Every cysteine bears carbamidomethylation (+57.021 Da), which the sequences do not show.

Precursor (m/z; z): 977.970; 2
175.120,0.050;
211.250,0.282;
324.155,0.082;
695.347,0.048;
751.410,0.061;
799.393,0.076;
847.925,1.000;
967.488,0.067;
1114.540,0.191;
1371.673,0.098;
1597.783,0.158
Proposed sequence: EMPPEGSLFTDTLNFTR
Est. probability: 90%
Intensity explained: 84% | Cleavages seen: 7 of 16 | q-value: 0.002 | Protein: Endolytic murein transglycosylase (mltG, Q57EQ5) | Residues whose order the peaks leave open: E1-M2, P4-E5, G6-L8, T10-D11, T12-T16
Peaks accounted for: 175.120 is y1+, 751.410 is y6+, 967.488 is y8+, 1114.540 is y9+, 1371.673 is y12+, 1597.783 is y14+, 799.393 is y14++, 847.925 is y15++, 324.155 is int PPE

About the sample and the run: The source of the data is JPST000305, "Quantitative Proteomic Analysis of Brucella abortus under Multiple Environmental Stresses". organism=Brucella abortus. Sample conditions: strain: 104-M; material: cells. Protease for the digest: trypsin. The mass spectrometer used for acquisition was Q Exactive.